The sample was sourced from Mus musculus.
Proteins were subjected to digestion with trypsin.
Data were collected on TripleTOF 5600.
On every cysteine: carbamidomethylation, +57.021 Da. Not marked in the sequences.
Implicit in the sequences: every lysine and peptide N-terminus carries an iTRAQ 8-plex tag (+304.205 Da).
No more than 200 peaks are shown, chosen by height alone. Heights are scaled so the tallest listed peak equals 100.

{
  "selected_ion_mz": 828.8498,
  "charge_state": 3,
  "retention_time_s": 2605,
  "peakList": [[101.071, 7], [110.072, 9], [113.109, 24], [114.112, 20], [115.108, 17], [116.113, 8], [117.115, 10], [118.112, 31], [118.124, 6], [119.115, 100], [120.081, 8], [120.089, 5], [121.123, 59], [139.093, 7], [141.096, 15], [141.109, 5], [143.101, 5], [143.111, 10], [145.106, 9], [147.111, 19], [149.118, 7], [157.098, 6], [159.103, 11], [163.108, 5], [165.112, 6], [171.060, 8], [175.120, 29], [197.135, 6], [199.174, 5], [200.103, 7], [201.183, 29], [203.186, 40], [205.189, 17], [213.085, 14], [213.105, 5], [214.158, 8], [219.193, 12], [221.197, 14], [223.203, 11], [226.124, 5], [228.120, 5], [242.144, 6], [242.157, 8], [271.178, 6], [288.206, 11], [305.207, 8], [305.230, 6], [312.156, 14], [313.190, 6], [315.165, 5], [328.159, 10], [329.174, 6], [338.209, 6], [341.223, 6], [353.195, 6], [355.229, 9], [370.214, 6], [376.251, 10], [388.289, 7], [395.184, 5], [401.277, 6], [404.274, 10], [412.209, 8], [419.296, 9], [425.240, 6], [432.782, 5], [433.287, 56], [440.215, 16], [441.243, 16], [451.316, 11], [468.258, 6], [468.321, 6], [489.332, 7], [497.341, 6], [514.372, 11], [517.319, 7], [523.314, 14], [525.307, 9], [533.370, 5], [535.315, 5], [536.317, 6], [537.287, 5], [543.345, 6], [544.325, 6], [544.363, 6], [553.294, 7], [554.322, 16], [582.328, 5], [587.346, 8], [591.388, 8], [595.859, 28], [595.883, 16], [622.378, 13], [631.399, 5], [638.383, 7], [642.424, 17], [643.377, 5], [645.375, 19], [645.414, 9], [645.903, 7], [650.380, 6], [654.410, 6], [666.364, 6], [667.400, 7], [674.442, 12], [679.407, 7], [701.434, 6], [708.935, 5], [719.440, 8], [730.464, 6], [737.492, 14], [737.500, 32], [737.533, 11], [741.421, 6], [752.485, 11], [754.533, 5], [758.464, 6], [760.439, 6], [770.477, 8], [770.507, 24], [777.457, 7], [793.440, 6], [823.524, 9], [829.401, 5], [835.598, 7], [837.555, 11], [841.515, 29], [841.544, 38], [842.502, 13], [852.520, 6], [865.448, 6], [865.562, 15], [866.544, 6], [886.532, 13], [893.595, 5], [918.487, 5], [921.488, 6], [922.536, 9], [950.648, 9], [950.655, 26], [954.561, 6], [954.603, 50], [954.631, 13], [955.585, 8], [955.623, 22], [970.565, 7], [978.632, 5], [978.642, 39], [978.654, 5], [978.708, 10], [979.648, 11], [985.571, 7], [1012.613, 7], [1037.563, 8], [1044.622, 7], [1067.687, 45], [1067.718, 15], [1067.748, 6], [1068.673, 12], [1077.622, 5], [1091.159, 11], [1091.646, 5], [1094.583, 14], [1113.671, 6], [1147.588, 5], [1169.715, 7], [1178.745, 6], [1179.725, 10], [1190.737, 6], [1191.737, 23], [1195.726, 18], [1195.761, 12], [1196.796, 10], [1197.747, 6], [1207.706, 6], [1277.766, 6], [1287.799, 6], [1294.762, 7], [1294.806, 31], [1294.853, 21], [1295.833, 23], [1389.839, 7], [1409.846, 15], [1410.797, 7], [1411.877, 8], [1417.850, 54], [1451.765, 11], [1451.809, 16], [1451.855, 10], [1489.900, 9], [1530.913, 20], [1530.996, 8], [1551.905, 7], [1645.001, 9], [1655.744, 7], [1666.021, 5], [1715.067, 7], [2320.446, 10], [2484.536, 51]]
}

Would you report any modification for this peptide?
No, there is none to report.

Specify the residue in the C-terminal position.
Arginine, written R.

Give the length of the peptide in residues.
The peptide has 16 residues.

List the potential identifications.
{"KQLPDVQLLAQQLLLR": "99%"}

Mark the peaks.
reporter 119.115, reporter 121.123, b2^2 433.287, b7 1417.850, precursor 2484.536, y8 954.603, y9 1067.687, b3 978.642, b1 737.500, reporter 118.112, y11 1294.806, y1 175.120, y7 841.515, a3 950.655, reporter 113.109, b8 1530.913, reporter 114.112, reporter 115.108, y5 642.424, internal PDVQ 440.215, b5^2 595.883, internal LAQQ 441.243, y12 1409.846, b2 865.562, internal PDV 312.156, y10 1195.761, b3+i 979.648, y2 288.206, y4 514.372, reporter 117.115, internal AQQ 328.159, y13-NH3 1489.900, internal QLL 355.229, b6^2 645.414, reporter 116.113, y6 770.477, b5-NH3^2 587.346, internal PDVQL 553.294, b10 1715.067, imm. Q 101.071, y3 401.277, y4-NH3 497.341, b5 1190.737, y2-NH3 271.178, internal LPDV 425.240, y11-NH3 1277.766

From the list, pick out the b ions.
b1, b2, b3, b5, b6, b7, b8 and b10.